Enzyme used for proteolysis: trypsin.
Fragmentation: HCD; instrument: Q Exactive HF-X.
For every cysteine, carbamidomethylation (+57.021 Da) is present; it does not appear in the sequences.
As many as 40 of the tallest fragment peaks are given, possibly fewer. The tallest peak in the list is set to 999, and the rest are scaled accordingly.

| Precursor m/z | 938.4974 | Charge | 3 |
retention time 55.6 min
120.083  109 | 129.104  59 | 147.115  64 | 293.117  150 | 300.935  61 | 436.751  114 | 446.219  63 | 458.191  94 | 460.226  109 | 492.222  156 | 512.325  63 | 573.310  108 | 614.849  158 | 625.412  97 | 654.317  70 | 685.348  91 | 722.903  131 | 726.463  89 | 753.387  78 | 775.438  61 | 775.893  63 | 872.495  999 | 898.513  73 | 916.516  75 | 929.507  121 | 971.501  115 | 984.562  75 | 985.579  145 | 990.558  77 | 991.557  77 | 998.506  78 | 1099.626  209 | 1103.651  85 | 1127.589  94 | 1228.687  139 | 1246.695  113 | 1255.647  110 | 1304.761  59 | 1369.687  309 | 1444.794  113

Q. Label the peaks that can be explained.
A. 775.438 is y7, 872.495 is y8 +P, 436.751 is y8++, 985.579 is y9 +L, 1099.626 is y10 +N, 1246.695 is y11 +F, 1444.794 is y13 +PT, 722.903 is y13++, 512.325 is b4, 625.412 is b5 +L, 726.463 is b6 +T, 898.513 is b8 +GD, 1127.589 is b10 +ND, 1255.647 is b11 +Q, 1369.687 is b12 +N, 685.348 is b12++, 971.501 is b17++, 1228.687 is y11-H2O, 614.849 is y11-H2O++, 775.893 is b14-NH3++, 460.226 is internal-NPTF, 573.310 is internal-PTFNL, 120.083 is Imm-F

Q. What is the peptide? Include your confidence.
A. RLLELTGDNDQNPTFNLPSSEIIAR [very high, 99%]